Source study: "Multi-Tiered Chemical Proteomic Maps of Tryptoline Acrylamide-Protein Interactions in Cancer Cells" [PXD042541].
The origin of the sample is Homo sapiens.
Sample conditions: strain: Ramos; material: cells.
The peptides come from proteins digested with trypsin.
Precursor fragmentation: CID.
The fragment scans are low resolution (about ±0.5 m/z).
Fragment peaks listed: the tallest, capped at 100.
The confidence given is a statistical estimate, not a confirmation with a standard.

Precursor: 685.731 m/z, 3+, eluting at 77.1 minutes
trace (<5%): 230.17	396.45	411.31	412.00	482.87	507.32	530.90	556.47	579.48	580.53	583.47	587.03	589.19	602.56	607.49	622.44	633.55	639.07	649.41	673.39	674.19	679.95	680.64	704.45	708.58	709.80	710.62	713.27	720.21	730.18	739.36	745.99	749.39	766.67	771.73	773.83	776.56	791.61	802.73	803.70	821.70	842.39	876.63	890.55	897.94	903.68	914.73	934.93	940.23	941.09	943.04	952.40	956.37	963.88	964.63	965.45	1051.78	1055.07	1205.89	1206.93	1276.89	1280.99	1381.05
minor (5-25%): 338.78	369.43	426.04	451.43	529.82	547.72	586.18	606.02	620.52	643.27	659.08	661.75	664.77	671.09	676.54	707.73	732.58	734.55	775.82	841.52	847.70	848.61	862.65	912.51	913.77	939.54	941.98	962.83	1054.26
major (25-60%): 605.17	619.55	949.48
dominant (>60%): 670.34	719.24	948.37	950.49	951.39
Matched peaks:
619.55: y5
734.55: y6
847.70: y7
962.83: y8
1205.89: y10
369.43: b1 2+
426.04: b2 2+
605.17: b5 2+
661.75: b6 2+
719.24: b7 2+
775.82: b8 2+
620.52: y5 13C
848.61: y7 13C
963.88: y8 13C
Candidate: (tmtpro)-K(tmtpro)INEDIDLMISR
Assignment confidence: secure, 99%
Other contenders: none found
Modified residues: a TMTpro tag on the N-terminus and a TMTpro tag on K1; Formula: C77[13C]14H157N19[15N]4O27S; Theoretical neutral mass: 2054.1691 Da; From protein: Myocyte-specific enhancer factor 2C (MEF2C, Q06413); Observed mass: 2054.171 Da; Order not fixed by the main ion series: N3-E4, M9-R12